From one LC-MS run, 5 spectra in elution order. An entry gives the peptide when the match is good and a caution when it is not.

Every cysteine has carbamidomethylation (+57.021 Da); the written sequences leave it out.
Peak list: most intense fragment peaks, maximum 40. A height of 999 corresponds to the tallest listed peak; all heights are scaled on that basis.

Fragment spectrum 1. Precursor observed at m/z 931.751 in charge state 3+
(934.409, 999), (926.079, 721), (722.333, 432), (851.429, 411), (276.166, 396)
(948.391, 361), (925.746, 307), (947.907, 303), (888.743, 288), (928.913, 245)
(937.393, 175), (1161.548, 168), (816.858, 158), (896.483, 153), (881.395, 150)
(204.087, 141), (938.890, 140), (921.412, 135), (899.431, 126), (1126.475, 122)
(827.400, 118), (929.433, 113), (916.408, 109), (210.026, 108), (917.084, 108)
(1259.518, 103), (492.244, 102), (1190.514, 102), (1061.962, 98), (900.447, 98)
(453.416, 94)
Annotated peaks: 934.409 is y8 | 926.079 is parent-NH3+++ | 722.333 is y6 | 276.166 is y2 | 925.746 is parent-H2O+++ | 928.913 is y17++ | 937.393 is b8 | 1161.548 is y10 | 816.858 is b15++ | 921.412 is b17-H2O++ | 1126.475 is y20++ | 916.408 is y8-H2O | 1259.518 is b23++ | 492.244 is y4 | 1190.514 is y21++ | 1061.962 is y19++
Top hit: EGVQKEDIPPADLSDQVPDTESETR with a calcium ion in place of two protons (+37.947 Da); the site is not settled, probability 40%; alternatively another sequence or form, probability 60%
Measured neutral mass: 2792.231 Da

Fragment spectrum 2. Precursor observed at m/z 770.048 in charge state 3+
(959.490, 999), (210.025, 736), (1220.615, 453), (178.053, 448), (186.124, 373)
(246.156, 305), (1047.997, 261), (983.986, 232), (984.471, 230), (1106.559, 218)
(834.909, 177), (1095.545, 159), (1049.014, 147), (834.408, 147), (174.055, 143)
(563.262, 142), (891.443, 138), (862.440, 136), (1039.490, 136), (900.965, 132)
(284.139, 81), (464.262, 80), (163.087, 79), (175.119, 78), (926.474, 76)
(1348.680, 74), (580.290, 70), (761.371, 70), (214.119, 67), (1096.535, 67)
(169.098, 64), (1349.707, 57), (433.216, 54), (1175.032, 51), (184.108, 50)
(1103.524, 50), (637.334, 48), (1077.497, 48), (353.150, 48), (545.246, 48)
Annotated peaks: 186.124 is a2 | 246.156 is y2 | 983.986 is y18++ | 834.909 is y15++ 13C | 834.408 is y15++ | 1039.490 is y19-NH3++ | 175.119 is y1 | 926.474 is y17++ | 214.119 is b2
Top hit: NVQDAIADAEQ(deam)RGEHALKDAR, probability 70%; alternatively another sequence or form, probability 30%
Measured neutral mass: 2307.122 Da

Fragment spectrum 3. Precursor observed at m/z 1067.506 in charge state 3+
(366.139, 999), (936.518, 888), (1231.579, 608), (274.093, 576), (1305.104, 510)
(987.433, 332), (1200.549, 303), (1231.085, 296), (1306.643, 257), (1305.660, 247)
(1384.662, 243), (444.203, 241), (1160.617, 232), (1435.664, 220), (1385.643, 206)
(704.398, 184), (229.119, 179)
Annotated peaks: 1231.579 is y24++ 13C | 987.433 is y10 | 1200.549 is y12 | 1231.085 is y24++ | 1384.662 is y26++ | 444.203 is y3 | 229.119 is b2
Top hit: DITTCFGGSLGIQYEDKINVGGGLSGDHCK with an M+2 precursor, probability 50%; alternatively DITTCFGGSLGIQ(deam)YEDKINVGGGLSGDHCK with an M+1 precursor, probability 5%; alternatively another sequence or form, probability 45%
Measured neutral mass: 3199.496 Da (M+2 peak)

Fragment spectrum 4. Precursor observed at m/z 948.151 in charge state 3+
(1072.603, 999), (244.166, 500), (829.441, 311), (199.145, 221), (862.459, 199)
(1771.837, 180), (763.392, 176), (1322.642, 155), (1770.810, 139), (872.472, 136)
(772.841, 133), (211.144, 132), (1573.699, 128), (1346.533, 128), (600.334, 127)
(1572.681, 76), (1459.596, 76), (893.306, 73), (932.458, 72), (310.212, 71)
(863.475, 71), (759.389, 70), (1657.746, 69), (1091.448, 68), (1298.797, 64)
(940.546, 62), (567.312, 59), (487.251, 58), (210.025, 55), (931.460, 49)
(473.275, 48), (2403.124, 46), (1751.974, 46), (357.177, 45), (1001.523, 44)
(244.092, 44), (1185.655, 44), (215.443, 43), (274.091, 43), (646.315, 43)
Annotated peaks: 1072.603 is y9 | 244.166 is y2 | 199.145 is b2 | 862.459 is y7 | 763.392 is y6 | 1322.642 is y22++ | 1770.810 is b15 | 772.841 is b13++ | 211.144 is int. PL | 600.334 is y5 | 310.212 is int. PLV | 1657.746 is b14 | 1091.448 is b9 | 1298.797 is y11 | 567.312 is int. PLNEL | 487.251 is y4 | 473.275 is int. PLVY | 1751.974 is y15 | 357.177 is int. LNE | 244.092 is int. EN
Top hit: VVSM(ox)DENFH(ox)PLNELIPLVYIQDPK, probability 35%; alternatively another sequence or form, probability 65%
Measured neutral mass: 2841.431 Da

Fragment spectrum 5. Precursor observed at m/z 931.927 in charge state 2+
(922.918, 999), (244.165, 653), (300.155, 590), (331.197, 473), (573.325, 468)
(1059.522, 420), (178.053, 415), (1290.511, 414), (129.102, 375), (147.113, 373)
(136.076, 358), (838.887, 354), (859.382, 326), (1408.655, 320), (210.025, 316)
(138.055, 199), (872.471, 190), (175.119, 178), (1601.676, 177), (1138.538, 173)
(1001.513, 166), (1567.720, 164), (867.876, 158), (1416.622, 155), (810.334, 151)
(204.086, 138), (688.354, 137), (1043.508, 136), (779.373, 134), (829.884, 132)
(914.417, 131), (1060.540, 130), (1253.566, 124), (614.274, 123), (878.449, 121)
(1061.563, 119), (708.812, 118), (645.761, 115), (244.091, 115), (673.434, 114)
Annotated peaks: 922.918 is parent-H2O++ | 244.165 is y2 | 300.155 is b3 | 331.197 is y3 | 573.325 is y5 | 1290.511 is b11 | 129.102 is y1-H2O | 147.113 is y1 | 136.076 is Imm-Y | 838.887 is y14++ | 872.471 is y8 | 1601.676 is b14-H2O | 1138.538 is y10 | 1416.622 is y12 | 688.354 is y6 | 829.884 is y14-H2O++ | 1253.566 is y11 | 708.812 is y12++
Top hit: ADLFYDVEALDLESPK with a potassium ion in place of a proton (+37.956 Da) (unlocalised), probability 90%
Measured neutral mass: 1861.839 Da

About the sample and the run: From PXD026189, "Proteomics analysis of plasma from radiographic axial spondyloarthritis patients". Organism: Homo sapiens. Sample details: material: depleted plasma; time: baseline; treatment: none (pre-treatment); clinical group: axial spondyloarthritis, non-responder. The proteins were cleaved with trypsin. The measurements were made on Q Exactive HF.